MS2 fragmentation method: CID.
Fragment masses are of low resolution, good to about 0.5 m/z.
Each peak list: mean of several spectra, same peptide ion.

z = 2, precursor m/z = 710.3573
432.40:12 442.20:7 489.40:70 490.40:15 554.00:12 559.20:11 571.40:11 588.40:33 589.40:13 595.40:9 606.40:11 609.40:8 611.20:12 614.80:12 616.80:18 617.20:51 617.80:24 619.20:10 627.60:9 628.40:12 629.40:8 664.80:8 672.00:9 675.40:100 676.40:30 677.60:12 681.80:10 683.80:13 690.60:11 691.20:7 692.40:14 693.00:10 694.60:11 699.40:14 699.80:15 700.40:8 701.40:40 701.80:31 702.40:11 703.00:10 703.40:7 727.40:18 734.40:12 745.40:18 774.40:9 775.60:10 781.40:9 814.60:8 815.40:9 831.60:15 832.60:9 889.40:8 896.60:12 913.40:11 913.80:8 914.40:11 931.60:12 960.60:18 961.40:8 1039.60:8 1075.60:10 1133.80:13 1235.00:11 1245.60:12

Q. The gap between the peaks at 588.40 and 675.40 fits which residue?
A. The separation is 87.00, consistent with serine (S) at residue mass 87.03.

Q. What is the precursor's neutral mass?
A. 1418.700 Da, i.e. (m/z − 1.00728) × 2.

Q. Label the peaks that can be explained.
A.
* 432.40 = y4
* 489.40 = y5 +G
* 588.40 = y6 +V
* 675.40 = y7 +S
* 774.40 = y8 +V
* 831.60 = y9 +G
* 960.60 = y10 +E
* 617.20 = y13^2 +TGD
* 745.40 = b8
* 931.60 = b10 +SV
* 1245.60 = b14
* 814.60 = y9-NH3
* 442.20 = b5-H2O
* 628.40 = b7-H2O
* 727.40 = b8-H2O
* 571.40 = y6-NH3 or b6-H2O
* 1075.60 = y11 or b12
* 701.40 = precursor-H2O^2
* 490.40 = y5+i
* 676.40 = y7+i
* 832.60 = y9+i
* 961.40 = y10+i

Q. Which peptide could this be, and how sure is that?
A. SVTGDEGVSVGSAVR
Chance of being right: 99%